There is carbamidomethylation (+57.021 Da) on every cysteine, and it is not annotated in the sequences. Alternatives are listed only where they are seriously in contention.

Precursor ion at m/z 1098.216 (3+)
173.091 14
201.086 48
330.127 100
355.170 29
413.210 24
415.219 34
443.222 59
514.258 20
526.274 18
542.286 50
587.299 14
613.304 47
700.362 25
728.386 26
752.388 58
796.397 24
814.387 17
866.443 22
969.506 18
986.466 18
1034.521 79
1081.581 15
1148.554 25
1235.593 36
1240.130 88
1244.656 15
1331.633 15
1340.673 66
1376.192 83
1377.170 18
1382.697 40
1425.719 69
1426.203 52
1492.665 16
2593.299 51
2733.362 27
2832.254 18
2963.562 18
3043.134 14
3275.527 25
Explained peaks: 173.091 a2, 201.086 b2, 330.127 b3, 413.210 y3, 415.219 a4, 443.222 b4, 542.286 b5, 613.304 b6, 700.362 b7, 728.386 int(PEQFLL), 752.388 y6, 796.397 b8-18, 814.387 b8, 866.443 y7, 1034.521 y9, 1148.554 y10, 1235.593 y11, 1240.130 y21^2, 1331.633 y23-18^2, 1340.673 y23^2, 1376.192 y24^2, 1382.697 y12, 1425.719 y25^2, 1426.203 y25^2 13C, 2593.299 y22, 2733.362 y24-18, 2963.562 y26
Call: AEEIVASNPEQFLLLQQFSNPANPEIHEK
ID confidence: confident
Modifications: none | Molecular formula: C147H226N38O48 | Calculated mass: 3291.6412 Da | Matched intensity: 83% | Bonds covered: 14 of 28 | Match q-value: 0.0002 | Measured neutral mass: 3291.626 Da

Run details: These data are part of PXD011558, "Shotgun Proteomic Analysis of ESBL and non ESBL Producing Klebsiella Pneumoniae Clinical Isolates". Source organism: Klebsiella pneumoniae subsp. pneumoniae KP5-1. Shotgun proteomics of clinical Klebsiella pneumoniae isolates, comparing isolates that produce extended-spectrum beta-lactamase (ESBL) with non-producers. The digestion used trypsin. Recorded on TripleTOF 5600.